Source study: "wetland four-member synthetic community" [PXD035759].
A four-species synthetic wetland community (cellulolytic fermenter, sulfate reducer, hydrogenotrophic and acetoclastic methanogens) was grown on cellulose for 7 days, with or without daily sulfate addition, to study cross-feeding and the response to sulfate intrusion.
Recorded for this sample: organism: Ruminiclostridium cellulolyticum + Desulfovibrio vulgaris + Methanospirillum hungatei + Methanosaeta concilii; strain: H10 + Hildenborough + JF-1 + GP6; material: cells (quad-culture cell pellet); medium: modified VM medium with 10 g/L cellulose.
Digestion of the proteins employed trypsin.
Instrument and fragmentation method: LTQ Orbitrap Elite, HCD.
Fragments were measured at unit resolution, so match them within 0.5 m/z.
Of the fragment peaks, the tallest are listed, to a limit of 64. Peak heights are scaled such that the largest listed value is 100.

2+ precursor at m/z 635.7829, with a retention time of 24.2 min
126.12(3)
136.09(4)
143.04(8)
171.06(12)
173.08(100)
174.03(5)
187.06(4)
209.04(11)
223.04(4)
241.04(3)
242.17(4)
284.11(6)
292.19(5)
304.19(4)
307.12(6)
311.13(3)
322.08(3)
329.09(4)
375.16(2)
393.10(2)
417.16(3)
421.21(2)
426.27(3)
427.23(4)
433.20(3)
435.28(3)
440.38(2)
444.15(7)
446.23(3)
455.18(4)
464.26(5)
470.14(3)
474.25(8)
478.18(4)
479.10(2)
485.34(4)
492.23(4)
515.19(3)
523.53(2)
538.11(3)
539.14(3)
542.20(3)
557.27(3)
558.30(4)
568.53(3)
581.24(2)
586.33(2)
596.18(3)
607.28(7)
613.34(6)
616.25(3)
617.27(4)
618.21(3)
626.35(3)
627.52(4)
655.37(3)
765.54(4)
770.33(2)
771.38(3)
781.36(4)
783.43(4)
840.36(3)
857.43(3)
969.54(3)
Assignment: AVASYYQGEEPG
Est. probability: 99%
Not ruled out: -
Chemical formula: C56H79N13O21
Bond coverage: 9 of 11
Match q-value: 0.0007
Protein match: Peptidase C45 acyl-coenzyme A:6-aminopenicillanic acid acyl-transferase (Ccel_3232, B8I0W6)
Measured neutral mass: 1269.551 Da
Stretches of unproven order: A1-V2, P11-G12
Annotation: 136.09 = imm Y; 143.04 = a2; 171.06 = b2; 173.08 = y2; 242.17 = b3; 284.11 = y3-H2O; 311.13 = b4-H2O; 329.09 = b4; 464.26 = a5; 470.14 = y5-H2O; 474.25 = b5-H2O; 492.23 = b5; 616.25 = y6; 655.37 = b6; 783.43 = b7; 840.36 = b8; 969.54 = b9